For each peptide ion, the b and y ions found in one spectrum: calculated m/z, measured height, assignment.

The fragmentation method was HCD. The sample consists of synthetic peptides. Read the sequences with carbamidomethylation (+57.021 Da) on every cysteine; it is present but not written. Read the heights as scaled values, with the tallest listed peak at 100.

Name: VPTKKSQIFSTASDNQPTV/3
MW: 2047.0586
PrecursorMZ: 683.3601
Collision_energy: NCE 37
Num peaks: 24
118.09 5 y1
197.13 16 b2
219.13 47 y2
298.18 25 b3
316.19 100 y3
426.27 5 b4
441.77 2 b8 2+
444.25 1 y4
515.31 3 b9 2+
554.37 6 b5
558.82 4 b10 2+
609.35 9 b11 2+
641.40 3 b6
644.87 11 b12 2+
688.38 6 b13 2+
745.90 18 b14 2+
769.46 6 b7
802.92 9 b15 2+
866.95 5 b16 2+
882.54 12 b8
1029.61 8 b9
1116.64 4 b10
1217.69 2 b11
1288.73 3 b12

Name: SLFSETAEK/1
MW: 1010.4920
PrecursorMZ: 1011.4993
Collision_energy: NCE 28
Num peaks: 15
147.11 6 y1
201.12 14 b2
276.16 12 y2
347.19 42 y3
348.19 21 b3
435.22 12 b4
448.24 100 y4
564.27 12 b5
577.28 28 y5
664.31 63 y6
665.31 26 b6
736.35 22 b7
811.38 52 y7
865.39 21 b8
924.47 4 y8

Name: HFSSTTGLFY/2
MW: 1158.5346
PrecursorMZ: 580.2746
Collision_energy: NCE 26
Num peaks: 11
182.08 31 y1
285.13 2 b2
329.15 49 y2
359.66 3 b7 2+
416.20 10 b8 2+
489.74 3 b9 2+
560.25 2 b5
661.29 3 b6
718.32 38 b7
831.40 100 b8
978.47 30 b9

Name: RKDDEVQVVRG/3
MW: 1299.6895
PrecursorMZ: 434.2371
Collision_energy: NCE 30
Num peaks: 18
215.64 2 y4 2+
232.14 8 y2
258.13 16 b4 2+
279.67 4 y5 2+
322.65 10 b5 2+
329.21 2 y6 2+
331.21 33 y3
372.19 14 b6 2+
400.23 7 b3
430.28 71 y4
436.22 6 b7 2+
515.26 23 b4
558.34 100 y5
613.34 3 b10 2+
644.30 46 b5
657.40 12 y6
743.37 16 b6
871.43 3 b7

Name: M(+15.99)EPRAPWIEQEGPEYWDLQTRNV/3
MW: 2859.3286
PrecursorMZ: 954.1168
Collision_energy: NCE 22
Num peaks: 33
232.13 12 y2
388.23 32 y3
442.71 16 b7 2+
489.28 56 y4
499.25 24 b8 2+
563.77 36 b9 2+
601.28 56 b5
617.34 40 y5
627.80 28 b10 2+
692.32 100 b11 2+
710.85 76 y11 2+
720.83 64 b12 2+
730.42 24 y6
739.36 64 y12 2+
833.88 36 b14 2+
845.45 60 y7
884.41 48 b7
915.41 80 b15 2+
932.43 16 y15 2+
997.49 60 b8
1008.45 72 b16 2+
1031.53 68 y8
1065.96 20 b17 2+
1122.51 24 b18 2+
1126.54 36 b9
1130.54 24 y18 2+
1186.54 36 b19 2+
1237.06 16 b20 2+
1383.64 44 b11
1420.69 28 y11
1440.66 24 b12
1477.71 48 y12
1606.75 12 y13

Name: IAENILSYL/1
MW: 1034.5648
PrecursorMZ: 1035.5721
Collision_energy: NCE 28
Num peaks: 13
185.13 6 b2
295.17 6 y2
314.17 9 b3
382.20 2 y3
428.21 87 b4
495.28 6 y4
541.30 100 b5
608.37 3 y5
654.38 28 b6
722.41 1 y6
741.41 11 b7
851.45 1 y7
904.48 12 b8

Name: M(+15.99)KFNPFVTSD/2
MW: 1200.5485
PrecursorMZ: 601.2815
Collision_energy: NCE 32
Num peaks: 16
134.04 17 y1
221.08 100 y2
276.14 15 b2
317.65 33 b5 2+
322.12 50 y3
391.19 27 b6 2+
421.19 5 y4
423.21 10 b3
440.72 9 b7 2+
491.25 11 b8 2+
537.25 55 b4
634.30 7 b5
665.31 9 y6
781.37 41 b6
880.44 34 b7
981.49 7 b8

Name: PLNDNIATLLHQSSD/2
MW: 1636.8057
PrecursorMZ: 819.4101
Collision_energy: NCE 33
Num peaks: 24
134.04 5 y1
211.14 100 b2
221.08 16 y2
325.19 38 b3
436.17 16 y4
440.21 62 b4
554.26 34 b5
573.23 87 y5
601.83 14 b11 2+
665.86 14 b12 2+
667.34 35 b6
686.31 30 y6
709.38 8 b13 2+
738.38 7 b7
799.39 22 y7
839.43 7 b8
900.44 33 y8
952.51 9 b9
971.48 67 y9
1084.56 15 y10
1198.61 16 y11
1202.65 6 b11
1313.63 11 y12
1427.68 39 y13

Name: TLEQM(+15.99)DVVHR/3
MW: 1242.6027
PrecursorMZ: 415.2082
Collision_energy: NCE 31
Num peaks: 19
156.59 3 y2 2+
175.12 61 y1
206.13 2 y3 2+
215.14 37 b2
255.66 4 y4 2+
312.18 76 y2
313.17 13 y5 2+
344.18 2 b3
386.69 10 y6 2+
411.25 100 y3
450.72 5 y7 2+
472.24 3 b4
510.31 37 y4
515.24 6 y8 2+
571.78 3 y9 2+
625.34 45 y5
734.30 3 b6
772.38 19 y6
900.44 2 y7

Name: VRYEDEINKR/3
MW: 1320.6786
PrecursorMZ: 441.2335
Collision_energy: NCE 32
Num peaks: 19
175.12 27 y1
209.13 6 y3 2+
256.18 11 b2
265.67 12 y4 2+
274.64 2 b4 2+
303.21 19 y2
330.20 8 y5 2+
332.16 6 b5 2+
396.68 2 b6 2+
417.26 100 y3
419.24 6 b3
530.34 30 y4
533.76 3 y8 2+
548.28 17 b4
611.81 4 y9 2+
659.38 7 y5
663.31 79 b5
792.35 55 b6
905.44 3 b7

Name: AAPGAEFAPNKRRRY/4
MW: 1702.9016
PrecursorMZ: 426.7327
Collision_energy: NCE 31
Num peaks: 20
143.08 24 b2
182.08 9 y1
247.65 2 y3 2+
330.53 9 y7 3+
338.18 3 y2
354.21 2 y8 3+
389.74 1 y5 2+
403.23 17 y9 3+
446.25 13 y10 3+
446.76 2 y6 2+
469.92 25 y11 3+
488.93 100 y12 3+
494.28 2 y3
495.29 42 y7 2+
521.28 73 y13 3+
530.81 20 y8 2+
604.34 36 y9 2+
668.87 23 y10 2+
704.38 13 y11 2+
732.89 45 y12 2+

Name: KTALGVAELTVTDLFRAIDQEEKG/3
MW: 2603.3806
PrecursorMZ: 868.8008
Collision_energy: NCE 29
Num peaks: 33
204.13 100 y2
230.15 38 b2
301.19 23 b3
333.18 46 y3
414.27 54 b4
442.27 15 b9 2+
462.22 15 y4
471.29 15 b5
570.36 54 b6
590.28 69 y5
641.40 23 b7
653.34 31 y11 2+
705.30 23 y6
770.44 23 b8
858.49 15 b16 2+
861.44 23 y15 2+
883.52 15 b9
889.43 8 y8
894.01 8 b17 2+
917.98 23 y16 2+
950.55 23 b18 2+
982.50 23 y17 2+
984.57 15 b10
1008.06 54 b19 2+
1018.02 92 y18 2+
1067.55 23 y19 2+
1072.09 15 b20 2+
1096.07 100 y20 2+
1136.61 31 b21 2+
1152.61 31 y21 2+
1188.13 46 y22 2+
1201.13 54 b22 2+
1238.65 46 y23 2+

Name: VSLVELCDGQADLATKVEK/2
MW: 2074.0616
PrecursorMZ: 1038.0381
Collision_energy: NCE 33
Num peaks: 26
147.11 20 y1
187.11 31 b2
276.16 36 y2
300.19 100 b3
375.22 38 y3
399.26 42 b4
503.32 49 y4
528.30 44 b5
604.37 67 y5
641.39 20 b6
675.40 56 y6
717.85 13 y13 2+
774.39 20 y14 2+
788.49 64 y7
838.91 18 y15 2+
888.45 16 y16 2+
903.51 33 y8
916.44 4 b8
944.99 18 y17 2+
974.55 60 y9
1102.61 13 y10
1159.63 89 y11
1274.66 56 y12
1434.69 64 y13
1547.77 29 y14
1676.82 16 y15

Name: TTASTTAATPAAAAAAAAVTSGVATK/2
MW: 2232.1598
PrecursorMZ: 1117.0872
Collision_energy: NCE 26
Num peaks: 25
319.20 2 y3
462.22 1 b5
475.29 2 y5
562.32 2 y6
563.27 2 b6
634.30 3 b7
663.37 7 y7
705.34 4 b8
714.40 1 y17 2+
762.44 3 y8
806.39 6 b9
833.47 7 y9
904.51 6 y10
975.55 5 y11
1045.52 2 b12
1046.58 6 y12
1117.62 9 y13
1188.66 9 y14
1259.70 5 y15
1330.73 2 y16
1427.79 100 y17
1528.83 28 y18
1599.87 19 y19
1670.91 9 y20
1771.95 5 y21